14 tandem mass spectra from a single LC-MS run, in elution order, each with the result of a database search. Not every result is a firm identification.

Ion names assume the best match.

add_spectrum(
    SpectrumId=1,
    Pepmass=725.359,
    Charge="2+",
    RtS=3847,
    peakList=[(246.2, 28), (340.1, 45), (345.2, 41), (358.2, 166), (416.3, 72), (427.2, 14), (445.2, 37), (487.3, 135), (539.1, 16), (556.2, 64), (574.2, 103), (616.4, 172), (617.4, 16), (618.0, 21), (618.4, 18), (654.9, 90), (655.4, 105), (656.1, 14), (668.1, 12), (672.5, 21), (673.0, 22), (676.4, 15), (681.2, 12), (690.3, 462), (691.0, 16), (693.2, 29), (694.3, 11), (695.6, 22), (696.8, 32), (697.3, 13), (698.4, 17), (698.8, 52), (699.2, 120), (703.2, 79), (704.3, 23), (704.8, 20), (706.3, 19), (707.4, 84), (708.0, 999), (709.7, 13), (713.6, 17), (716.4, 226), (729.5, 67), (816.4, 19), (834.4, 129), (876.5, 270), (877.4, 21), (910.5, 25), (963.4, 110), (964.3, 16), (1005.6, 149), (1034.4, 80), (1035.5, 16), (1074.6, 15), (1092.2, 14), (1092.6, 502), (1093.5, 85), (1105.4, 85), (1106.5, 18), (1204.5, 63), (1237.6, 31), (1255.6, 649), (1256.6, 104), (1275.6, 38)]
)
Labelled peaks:
mz,ion
246.2,y(2)
345.2,y(3)
416.3,y(4)
487.3,y(5)
616.4,y(6)
729.5,y(7)
876.5,y(8)
1005.6,y(9)
1092.6,y(10)
1255.6,y(11)
696.8,y(12)(2+)
358.2,b(3)
445.2,b(4)
574.2,b(5)
834.4,b(7)
963.4,b(8)
1034.4,b(9)
1105.4,b(10)
1204.5,b(11)
1275.6,b(12)
1074.6,y(10)-H2O
1237.6,y(11)-H2O
340.1,b(3)-H2O
427.2,b(4)-H2O
556.2,b(5)-H2O
703.2,b(6)-H2O
816.4,b(7)-H2O
693.2,a(6)
716.4,parent-H2O(2+)
617.4,y(6)+i
877.4,y(8)+i
964.3,b(8)+i
1035.5,b(9)+i
1093.5,y(10)+i
1106.5,b(10)+i
1256.6,y(11)+i
Peptide call: GHYSEFLEAAVAR [99%]

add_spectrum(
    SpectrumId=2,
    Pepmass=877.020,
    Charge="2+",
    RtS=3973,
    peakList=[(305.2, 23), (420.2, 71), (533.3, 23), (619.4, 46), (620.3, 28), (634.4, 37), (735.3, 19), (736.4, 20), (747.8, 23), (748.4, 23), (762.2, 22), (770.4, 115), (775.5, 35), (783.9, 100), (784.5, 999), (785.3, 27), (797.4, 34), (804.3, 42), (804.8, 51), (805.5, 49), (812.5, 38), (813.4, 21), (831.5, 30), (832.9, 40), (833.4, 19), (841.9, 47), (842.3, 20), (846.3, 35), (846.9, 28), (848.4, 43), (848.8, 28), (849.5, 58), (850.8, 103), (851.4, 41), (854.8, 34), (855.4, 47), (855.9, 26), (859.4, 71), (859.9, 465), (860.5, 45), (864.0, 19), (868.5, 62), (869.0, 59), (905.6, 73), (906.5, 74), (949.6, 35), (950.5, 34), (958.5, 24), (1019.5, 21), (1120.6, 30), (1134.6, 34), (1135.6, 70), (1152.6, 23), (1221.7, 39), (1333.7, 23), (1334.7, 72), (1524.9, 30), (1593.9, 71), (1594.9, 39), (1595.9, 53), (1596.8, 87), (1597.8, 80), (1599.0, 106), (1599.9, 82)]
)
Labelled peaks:
mz,ion
619.4,y(3)
804.3,y(5)
905.6,y(6)
1333.7,y(10)
420.2,b(1)
533.3,b(2)
634.4,b(3)
735.3,b(4)
848.4,b(5)
949.6,b(6)
1134.6,b(8)
784.5,b(9)(2+)
Peptide call: (+304.21)-DLTTITGQK(+304.21)PA [90%]

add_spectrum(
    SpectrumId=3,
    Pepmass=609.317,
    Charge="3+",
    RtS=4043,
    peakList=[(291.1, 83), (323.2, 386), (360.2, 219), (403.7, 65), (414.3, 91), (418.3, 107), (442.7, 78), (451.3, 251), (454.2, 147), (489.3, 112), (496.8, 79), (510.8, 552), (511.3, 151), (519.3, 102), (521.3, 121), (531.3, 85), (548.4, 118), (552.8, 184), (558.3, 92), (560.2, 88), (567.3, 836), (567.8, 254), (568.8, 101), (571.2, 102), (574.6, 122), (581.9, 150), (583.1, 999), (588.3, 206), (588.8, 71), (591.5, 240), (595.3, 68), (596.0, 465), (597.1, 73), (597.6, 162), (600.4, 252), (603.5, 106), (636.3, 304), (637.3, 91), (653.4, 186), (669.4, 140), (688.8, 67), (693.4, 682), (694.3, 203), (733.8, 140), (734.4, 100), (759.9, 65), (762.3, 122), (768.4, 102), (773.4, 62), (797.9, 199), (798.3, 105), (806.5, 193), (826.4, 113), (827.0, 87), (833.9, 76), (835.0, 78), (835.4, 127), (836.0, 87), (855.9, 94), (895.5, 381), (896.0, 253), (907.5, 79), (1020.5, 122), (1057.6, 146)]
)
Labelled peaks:
mz,ion
360.2,y(4)
489.3,y(5)
636.3,y(6)
693.4,y(7)
806.5,y(8)
403.7,y(8)(2+)
581.9,y(12)(2+)
907.5,b(8)
454.2,b(8)(2+)
1020.5,b(9)
510.8,b(9)(2+)
567.3,b(10)(2+)
596.0,b(11)(2+)
669.4,b(12)(2+)
733.8,b(13)(2+)
797.9,b(15)(2+)
826.4,b(16)(2+)
603.5,parent-H2O(3+)
637.3,y(6)+i
694.3,y(7)+i
Peptide call: (+304.21)-SGSGAGEGLIGFEGAGR [90%]

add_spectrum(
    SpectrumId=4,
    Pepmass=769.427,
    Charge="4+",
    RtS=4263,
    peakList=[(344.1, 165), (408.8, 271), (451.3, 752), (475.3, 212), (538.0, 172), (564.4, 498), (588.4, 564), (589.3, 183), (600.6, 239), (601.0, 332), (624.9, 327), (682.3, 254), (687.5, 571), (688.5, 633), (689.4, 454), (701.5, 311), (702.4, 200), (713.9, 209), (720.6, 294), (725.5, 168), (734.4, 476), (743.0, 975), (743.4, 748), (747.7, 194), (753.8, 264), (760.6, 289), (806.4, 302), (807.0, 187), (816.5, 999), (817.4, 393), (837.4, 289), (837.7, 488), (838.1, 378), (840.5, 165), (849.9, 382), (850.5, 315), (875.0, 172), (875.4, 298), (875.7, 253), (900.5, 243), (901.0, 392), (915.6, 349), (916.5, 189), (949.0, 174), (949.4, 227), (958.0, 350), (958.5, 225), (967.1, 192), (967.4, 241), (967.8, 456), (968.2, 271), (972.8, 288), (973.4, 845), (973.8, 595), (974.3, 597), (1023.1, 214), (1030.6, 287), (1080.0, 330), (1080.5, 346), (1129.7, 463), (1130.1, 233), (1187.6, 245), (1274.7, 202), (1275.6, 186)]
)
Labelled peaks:
mz,ion
451.3,y(1)
564.4,y(2)
701.5,y(3)
624.9,y(5)(2+)
806.4,y(8)(2+)
849.9,y(9)(2+)
901.0,y(10)(2+)
601.0,y(10)(3+)
958.0,y(11)(2+)
682.3,y(12)(3+)
1080.5,y(13)(2+)
720.6,y(13)(3+)
475.3,b(2)
588.4,b(3)
687.5,b(4)
915.6,b(6)
1030.6,b(7)
1274.7,b(9)
688.5,b(10)(2+)
1187.6,b(16)(2+)
837.7,b(17)(3+)
875.4,b(18)(3+)
949.0,y(11)-H2O(2+)
408.8,y(4)(2+) or b(5)(2+)
816.5,y(4) or b(5)
1129.7,y(14)(2+) or b(15)(2+)
589.3,b(3)+i
916.5,b(6)+i
1275.6,b(9)+i
Peptide call: (+304.21)-VAIVEVDEDTSAYEK(+304.21)N(+0.98)HIK(+304.21) picked at isotope +1 [90%]

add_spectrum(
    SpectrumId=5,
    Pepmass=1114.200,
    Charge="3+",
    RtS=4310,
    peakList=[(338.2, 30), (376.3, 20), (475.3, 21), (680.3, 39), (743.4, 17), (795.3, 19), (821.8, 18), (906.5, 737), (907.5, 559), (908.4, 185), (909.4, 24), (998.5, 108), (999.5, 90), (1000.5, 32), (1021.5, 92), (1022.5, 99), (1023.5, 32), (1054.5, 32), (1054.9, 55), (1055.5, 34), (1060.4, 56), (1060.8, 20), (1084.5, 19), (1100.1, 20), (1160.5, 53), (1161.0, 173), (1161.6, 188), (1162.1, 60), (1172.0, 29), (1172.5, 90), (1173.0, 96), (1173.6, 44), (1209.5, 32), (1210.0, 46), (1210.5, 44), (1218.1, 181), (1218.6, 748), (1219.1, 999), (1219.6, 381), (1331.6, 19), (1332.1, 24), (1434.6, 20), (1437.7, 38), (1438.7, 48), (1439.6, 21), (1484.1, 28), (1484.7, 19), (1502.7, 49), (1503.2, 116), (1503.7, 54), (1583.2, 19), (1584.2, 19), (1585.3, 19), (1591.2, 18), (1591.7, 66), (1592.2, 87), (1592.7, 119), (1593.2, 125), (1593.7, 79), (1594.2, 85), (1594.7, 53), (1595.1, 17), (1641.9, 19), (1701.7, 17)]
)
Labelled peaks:
mz,ion
338.2,y(2)
680.3,y(5)
906.5,y(7)
1021.5,y(8)
1172.5,y(21)(2+)
376.3,b(1)
475.3,b(2)
998.5,b(6)
1054.9,b(17)(2+)
1161.0,b(19)(2+)
1218.1,b(20)(2+)
Peptide call: (+304.21)-AVC(+57.02)TFDLTNTGRPGAQNPDDPENLDRY [90%]

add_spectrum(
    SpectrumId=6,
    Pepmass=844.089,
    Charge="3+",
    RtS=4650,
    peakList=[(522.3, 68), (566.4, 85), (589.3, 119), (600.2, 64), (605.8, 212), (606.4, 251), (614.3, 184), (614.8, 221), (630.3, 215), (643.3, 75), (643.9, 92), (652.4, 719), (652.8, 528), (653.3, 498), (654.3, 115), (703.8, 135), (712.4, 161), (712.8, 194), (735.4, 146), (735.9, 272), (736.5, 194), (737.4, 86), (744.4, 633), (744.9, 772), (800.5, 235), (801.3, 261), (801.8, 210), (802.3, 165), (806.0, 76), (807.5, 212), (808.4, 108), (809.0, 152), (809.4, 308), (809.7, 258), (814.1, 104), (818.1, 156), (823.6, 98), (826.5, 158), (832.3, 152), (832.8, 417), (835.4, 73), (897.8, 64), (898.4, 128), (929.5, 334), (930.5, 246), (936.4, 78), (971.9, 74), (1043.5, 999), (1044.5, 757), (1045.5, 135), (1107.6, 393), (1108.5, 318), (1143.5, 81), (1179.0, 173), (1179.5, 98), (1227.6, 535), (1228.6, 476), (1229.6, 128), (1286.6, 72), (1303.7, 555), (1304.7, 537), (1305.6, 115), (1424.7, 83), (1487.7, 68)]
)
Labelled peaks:
mz,ion
589.3,y(5)
736.5,y(6)
807.5,y(7)
1107.6,y(10)
1303.7,y(12)
652.4,y(12)(2+)
1487.7,y(14)
744.4,y(14)(2+)
801.3,y(15)(2+)
800.5,b(4)
929.5,b(5)
1043.5,b(6)
522.3,b(6)(2+)
1227.6,b(8)
712.8,b(10)(2+)
898.4,b(14)(2+)
971.9,b(15)(2+)
1286.6,y(12)-NH3
643.3,y(12)-H2O(2+)
735.4,y(14)-H2O(2+)
737.4,y(6)+i
808.4,y(7)+i
930.5,b(5)+i
1044.5,b(6)+i
1108.5,y(10)+i
1228.6,b(8)+i
1304.7,y(12)+i
Peptide call: (+304.21)-GQYFENPSPVN(+0.98)GQAFTEIAR [75%]; (+304.21)-GQYFENPSPVNGQ(+0.98)AFTEIAR [15%]
Localization is not certain.

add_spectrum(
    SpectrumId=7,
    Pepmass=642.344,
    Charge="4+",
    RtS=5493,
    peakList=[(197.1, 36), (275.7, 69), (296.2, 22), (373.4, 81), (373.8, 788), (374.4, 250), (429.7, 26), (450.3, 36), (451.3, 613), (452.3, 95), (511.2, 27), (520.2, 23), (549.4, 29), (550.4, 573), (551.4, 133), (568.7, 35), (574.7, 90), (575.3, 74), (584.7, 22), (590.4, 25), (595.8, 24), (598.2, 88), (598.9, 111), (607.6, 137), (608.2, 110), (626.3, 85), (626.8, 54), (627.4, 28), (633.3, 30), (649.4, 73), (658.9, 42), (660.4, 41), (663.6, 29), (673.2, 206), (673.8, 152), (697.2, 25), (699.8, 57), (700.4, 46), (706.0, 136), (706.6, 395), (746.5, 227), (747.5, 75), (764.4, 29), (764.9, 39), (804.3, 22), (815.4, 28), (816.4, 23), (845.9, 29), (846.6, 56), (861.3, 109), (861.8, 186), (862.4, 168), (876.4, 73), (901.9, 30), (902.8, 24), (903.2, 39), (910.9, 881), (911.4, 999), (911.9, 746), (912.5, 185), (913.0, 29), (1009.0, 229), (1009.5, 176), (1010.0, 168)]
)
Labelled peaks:
mz,ion
451.3,y(1)
550.4,y(2)
746.5,y(4)
373.8,y(4)(2+)
626.3,y(9)(2+)
699.8,y(10)(2+)
764.4,y(11)(2+)
660.4,b(3)
876.4,b(5)
706.6,b(9)(2+)
861.8,b(12)(2+)
911.4,b(13)(2+)
1009.0,b(15)(2+)
452.3,y(1)+i
551.4,y(2)+i
Peptide call: (+304.21)-ELLSEYEFPGDDVPVVK(+304.21) and a sodium ion in place of a proton (+21.982 Da), position not fixed by the fragments [90%]

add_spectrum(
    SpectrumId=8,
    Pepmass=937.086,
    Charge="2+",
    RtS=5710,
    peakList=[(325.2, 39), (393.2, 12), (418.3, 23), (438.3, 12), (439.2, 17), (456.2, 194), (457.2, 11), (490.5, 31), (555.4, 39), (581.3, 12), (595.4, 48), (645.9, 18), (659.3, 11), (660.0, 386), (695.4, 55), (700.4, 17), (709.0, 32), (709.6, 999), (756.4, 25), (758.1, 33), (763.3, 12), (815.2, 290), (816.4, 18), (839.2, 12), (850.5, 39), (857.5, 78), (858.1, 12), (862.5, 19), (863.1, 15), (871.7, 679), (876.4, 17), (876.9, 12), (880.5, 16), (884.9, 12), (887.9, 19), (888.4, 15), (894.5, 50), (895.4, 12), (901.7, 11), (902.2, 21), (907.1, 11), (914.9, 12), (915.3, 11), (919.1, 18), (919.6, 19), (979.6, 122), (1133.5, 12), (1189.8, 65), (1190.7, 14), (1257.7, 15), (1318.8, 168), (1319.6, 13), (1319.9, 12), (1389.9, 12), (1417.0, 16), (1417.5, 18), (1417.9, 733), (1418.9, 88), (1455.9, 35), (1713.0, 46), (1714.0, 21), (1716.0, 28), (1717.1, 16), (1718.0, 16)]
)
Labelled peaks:
mz,ion
456.2,y(4)
555.4,y(5)
894.5,y(8)
1455.9,y(10)
418.3,b(1)
850.5,b(2)
979.6,b(3)
1189.8,b(5)
595.4,b(5)(2+)
1318.8,b(6)
660.0,b(6)(2+)
1417.9,b(7)
709.6,b(7)(2+)
758.1,b(8)(2+)
815.2,b(9)(2+)
871.7,b(10)(2+)
457.2,y(4)+i
895.4,y(8)+i
1190.7,b(5)+i
1418.9,b(7)+i
Peptide call: (+304.21)-IK(+304.21)EPLEVPNLL [99%]

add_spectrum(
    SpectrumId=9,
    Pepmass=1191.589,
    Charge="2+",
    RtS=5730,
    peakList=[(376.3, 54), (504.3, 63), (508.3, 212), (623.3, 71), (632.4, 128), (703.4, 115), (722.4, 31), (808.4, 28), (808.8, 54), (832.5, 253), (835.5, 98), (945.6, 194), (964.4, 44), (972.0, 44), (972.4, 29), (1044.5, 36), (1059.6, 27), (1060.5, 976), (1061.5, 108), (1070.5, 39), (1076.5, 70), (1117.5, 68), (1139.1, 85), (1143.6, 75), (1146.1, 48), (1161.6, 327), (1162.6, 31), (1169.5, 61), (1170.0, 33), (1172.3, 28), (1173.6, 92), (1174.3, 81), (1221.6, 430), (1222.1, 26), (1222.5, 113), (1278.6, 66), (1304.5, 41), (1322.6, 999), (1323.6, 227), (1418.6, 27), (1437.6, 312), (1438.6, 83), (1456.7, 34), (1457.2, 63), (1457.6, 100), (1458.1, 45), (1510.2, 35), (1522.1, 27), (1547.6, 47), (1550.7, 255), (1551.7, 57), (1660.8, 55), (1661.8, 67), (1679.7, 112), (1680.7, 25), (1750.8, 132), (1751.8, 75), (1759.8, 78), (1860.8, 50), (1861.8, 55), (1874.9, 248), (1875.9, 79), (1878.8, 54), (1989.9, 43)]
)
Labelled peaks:
mz,ion
508.3,y(3)
623.3,y(4)
722.4,y(5)
835.5,y(6)
964.4,y(7)
1221.6,y(9)
1322.6,y(10)
1437.6,y(11)
1550.7,y(12)
1679.7,y(13)
1750.8,y(14)
1878.8,y(15)
376.3,b(1)
504.3,b(2)
632.4,b(3)
703.4,b(4)
832.5,b(5)
945.6,b(6)
1060.5,b(7)
1161.6,b(8)
1418.6,b(10)
1547.6,b(11)
1660.8,b(12)
1759.8,b(13)
1874.9,b(14)
1304.5,y(10)-H2O
1661.8,y(13)-H2O
1989.9,y(16)-NH3
1143.6,b(8)-H2O
1061.5,b(7)+i
1162.6,b(8)+i
1323.6,y(10)+i
1438.6,y(11)+i
1551.7,y(12)+i
1680.7,y(13)+i
1751.8,y(14)+i
1875.9,b(14)+i
Peptide call: (+304.21)-AQQAEIDTPC(+57.02)ELVDFWR [99%]

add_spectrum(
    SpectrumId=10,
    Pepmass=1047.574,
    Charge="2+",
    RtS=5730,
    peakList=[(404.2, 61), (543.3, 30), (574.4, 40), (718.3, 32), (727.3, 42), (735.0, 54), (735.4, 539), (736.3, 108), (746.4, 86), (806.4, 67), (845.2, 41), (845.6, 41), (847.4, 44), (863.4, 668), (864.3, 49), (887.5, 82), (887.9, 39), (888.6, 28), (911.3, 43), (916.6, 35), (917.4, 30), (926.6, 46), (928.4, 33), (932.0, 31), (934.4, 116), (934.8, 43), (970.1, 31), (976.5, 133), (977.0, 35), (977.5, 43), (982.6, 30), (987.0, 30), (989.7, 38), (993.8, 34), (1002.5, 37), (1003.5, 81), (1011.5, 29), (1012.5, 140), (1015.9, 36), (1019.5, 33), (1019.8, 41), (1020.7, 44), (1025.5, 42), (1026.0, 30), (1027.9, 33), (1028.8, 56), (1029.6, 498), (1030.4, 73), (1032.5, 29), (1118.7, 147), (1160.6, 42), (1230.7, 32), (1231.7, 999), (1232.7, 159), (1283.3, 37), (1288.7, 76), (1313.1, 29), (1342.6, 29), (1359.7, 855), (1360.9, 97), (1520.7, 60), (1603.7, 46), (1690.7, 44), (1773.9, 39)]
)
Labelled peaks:
mz,ion
735.4,y(7)
806.4,y(8)
863.4,y(9)
976.5,y(10)
1160.6,y(12)
1520.7,y(16)
404.2,b(1)
574.4,b(3)
746.4,b(5)
934.4,b(7)
1118.7,b(9)
1231.7,b(10)
1288.7,b(11)
1359.7,b(12)
1603.7,b(14)
1773.9,b(16)
916.6,b(7)-H2O
1029.6,b(8)-H2O
1019.5,a(8)
736.3,y(7)+i
864.3,y(9)+i
1232.7,b(10)+i
1360.9,b(12)+i
Peptide call: (+304.21)-VAVGDSTIAIGAPFGLSNT [98%]

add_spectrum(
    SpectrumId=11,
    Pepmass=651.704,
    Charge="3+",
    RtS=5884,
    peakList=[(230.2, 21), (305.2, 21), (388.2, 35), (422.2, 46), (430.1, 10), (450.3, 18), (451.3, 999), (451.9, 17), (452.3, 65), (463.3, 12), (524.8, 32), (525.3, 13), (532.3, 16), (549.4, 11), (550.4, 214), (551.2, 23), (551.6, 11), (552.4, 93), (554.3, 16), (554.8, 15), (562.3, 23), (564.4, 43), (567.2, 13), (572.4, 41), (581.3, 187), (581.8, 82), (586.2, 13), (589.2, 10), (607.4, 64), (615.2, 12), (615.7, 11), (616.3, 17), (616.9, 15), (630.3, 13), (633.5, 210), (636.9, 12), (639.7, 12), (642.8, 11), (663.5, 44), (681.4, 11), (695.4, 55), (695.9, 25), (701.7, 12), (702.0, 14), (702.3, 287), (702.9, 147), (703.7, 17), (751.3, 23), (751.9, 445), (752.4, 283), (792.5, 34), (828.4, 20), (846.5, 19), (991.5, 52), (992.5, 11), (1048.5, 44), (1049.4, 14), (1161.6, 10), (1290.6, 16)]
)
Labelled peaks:
mz,ion
451.3,y(1)
550.4,y(2)
663.5,y(3)
792.5,y(4)
828.4,b(5)
991.5,b(6)
1048.5,b(7)
524.8,b(7)(2+)
1161.6,b(8)
581.3,b(8)(2+)
1290.6,b(9)
702.3,b(10)(2+)
751.9,b(11)(2+)
572.4,b(8)-H2O(2+)
992.5,b(6)+i
1049.4,b(7)+i
Peptide call: (+304.21)-GN(+0.98)GFFYGIELVK(+304.21) [95%]

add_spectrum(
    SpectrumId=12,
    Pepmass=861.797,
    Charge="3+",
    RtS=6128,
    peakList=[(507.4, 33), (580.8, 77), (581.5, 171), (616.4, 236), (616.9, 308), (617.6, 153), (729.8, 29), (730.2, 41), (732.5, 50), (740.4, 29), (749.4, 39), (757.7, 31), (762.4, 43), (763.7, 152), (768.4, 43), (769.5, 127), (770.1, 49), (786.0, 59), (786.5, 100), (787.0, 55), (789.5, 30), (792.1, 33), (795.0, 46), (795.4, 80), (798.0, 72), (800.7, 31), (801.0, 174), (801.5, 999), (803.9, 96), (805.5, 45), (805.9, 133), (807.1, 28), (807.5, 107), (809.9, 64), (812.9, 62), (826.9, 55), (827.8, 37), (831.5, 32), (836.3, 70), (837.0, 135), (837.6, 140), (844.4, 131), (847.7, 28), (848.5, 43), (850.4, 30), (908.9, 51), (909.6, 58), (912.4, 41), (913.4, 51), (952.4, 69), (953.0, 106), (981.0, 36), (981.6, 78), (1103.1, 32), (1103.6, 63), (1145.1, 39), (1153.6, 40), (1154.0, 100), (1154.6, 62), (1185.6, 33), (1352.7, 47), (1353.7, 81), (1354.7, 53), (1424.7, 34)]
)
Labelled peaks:
mz,ion
768.4,y(7)
912.4,y(9)
1352.7,y(13)
616.4,b(9)(2+)
837.0,b(13)(2+)
837.6,y(8)-H2O
Peptide call: (+304.21)-AVVRDPAFAPELTGSSGPFTIF [90%]

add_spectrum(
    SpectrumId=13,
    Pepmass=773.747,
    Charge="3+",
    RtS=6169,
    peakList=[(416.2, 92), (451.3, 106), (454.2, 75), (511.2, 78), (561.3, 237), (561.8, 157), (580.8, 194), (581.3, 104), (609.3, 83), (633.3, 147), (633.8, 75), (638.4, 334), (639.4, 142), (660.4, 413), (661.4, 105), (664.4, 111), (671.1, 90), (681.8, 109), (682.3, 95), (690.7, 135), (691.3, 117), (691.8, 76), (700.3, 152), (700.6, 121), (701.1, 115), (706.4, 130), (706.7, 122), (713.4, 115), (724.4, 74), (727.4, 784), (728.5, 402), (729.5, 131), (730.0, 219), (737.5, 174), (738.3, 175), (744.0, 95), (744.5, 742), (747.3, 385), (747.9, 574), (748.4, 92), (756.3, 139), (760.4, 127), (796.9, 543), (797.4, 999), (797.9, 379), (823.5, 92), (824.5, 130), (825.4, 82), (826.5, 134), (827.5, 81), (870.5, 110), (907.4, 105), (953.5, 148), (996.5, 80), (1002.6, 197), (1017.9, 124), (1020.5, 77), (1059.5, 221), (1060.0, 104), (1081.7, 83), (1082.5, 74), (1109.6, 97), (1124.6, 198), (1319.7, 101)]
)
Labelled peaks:
mz,ion
727.4,y(8)
826.5,y(9)
907.4,b(6)
454.2,b(6)(2+)
1020.5,b(7)
633.3,b(10)(2+)
690.7,b(11)(2+)
747.3,b(12)(2+)
797.4,b(13)(2+)
1002.6,b(7)-H2O
728.5,y(8)+i
827.5,y(9)+i
Peptide call: (+304.21)-DSATEVLTGSDLVPGLADALA [60%]; other [40%]

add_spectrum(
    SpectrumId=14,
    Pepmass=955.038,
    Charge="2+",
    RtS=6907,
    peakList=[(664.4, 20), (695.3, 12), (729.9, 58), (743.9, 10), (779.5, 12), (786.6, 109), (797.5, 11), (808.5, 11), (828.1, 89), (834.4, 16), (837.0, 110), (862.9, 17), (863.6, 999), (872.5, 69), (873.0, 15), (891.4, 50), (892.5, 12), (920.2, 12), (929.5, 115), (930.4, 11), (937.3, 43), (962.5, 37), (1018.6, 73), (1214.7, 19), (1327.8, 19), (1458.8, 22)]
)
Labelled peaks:
mz,ion
891.4,y(8)
962.5,y(9)
834.4,b(5)
1018.6,b(7)
1214.7,b(9)
1327.8,b(10)
1458.8,b(11)
929.5,b(6)-H2O
892.5,y(8)+i
930.4,b(6)-H2O+i
Peptide call: (+304.21)-IAEESIAPVLMLTAF [90%]

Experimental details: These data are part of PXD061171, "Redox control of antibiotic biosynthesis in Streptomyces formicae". Source organism: Streptomyces formicae. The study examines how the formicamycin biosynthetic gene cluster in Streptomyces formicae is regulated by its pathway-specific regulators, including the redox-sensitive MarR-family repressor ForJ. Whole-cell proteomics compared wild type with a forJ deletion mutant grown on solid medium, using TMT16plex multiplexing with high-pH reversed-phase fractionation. Experimental condition: material: whole-cell biomass; medium: SFM agar; time: 5 days growth. Cleaved with trypsin. For these measurements the instrument was Orbitrap Eclipse and fragmentation was done by CID. Fragments were measured at unit resolution, so match them within 0.5 m/z.